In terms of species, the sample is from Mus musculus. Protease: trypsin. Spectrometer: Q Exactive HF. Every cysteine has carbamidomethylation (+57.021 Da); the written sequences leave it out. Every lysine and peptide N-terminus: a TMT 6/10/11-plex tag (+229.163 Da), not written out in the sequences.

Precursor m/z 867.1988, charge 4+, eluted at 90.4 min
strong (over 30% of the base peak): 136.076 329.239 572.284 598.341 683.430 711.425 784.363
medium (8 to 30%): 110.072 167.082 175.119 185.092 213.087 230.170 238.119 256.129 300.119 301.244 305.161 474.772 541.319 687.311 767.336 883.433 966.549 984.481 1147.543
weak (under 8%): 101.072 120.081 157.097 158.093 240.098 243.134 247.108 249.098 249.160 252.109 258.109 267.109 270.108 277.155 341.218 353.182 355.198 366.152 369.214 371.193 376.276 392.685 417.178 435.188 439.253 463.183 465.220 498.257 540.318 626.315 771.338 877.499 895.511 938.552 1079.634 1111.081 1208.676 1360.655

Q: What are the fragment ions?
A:
| m/z | ion |
|---|---|
| 101.072 | Imm-Q |
| 110.072 | Imm-H |
| 120.081 | Imm-F |
| 136.076 | Imm-Y |
| 157.097 | internal PS-CO |
| 158.093 | y1-NH3 |
| 167.082 | internal PS-H2O |
| 175.119 | y1 |
| 185.092 | internal PS |
| 213.087 | internal PD |
| 230.170 | cleaved tag |
| 238.119 | internal PSA-H2O |
| 240.098 | internal EQ-H2O |
| 243.134 | internal LE |
| 249.098 | internal EH-H2O |
| 249.160 | internal LY-CO |
| 252.109 | internal HN |
| 256.129 | internal PSA |
| 258.109 | internal EQ |
| 267.109 | internal EH |
| 270.108 | internal PDG |
| 277.155 | internal LY |
| 300.119 | internal PDS |
| 301.244 | a1 |
| 305.161 | y2-NH3 |
| 329.239 | b1 |
| 353.182 | internal LEQ-H2O |
| 355.198 | internal GLPS |
| 366.152 | internal HNN |
| 369.214 | internal LPSA |
| 371.193 | internal LEQ |
| 392.685 | y6 2+ |
| 463.183 | internal PDSY |
| 465.220 | internal HNNV |
| 498.257 | internal PSALE |
| 541.319 | b3 |
| 572.284 | y4 |
| 598.341 | b4 |
| 626.315 | internal PSALEQ |
| 683.430 | a5 |
| 687.311 | y5 |
| 711.425 | b5 |
| 767.336 | y6-NH3 |
| 784.363 | y6 |
| 877.499 | b7-H2O |
| 883.433 | y7 |
| 895.511 | b7 |
| 938.552 | a8 |
| 966.549 | b8 |
| 984.481 | y8 |
| 1079.634 | b9 |
| 1147.543 | y9 |
| 1208.676 | b10 |
| 1360.655 | y11 |

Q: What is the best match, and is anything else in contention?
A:
1. VPDGLPSALEQLYLEHNNVYTVPDSYFR 99%

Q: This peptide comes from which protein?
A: Fibromodulin (Fmod, P50608), residues 238 to 265.

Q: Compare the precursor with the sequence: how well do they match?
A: The deviation from the calculated m/z of 867.1937 is +5.9 ppm.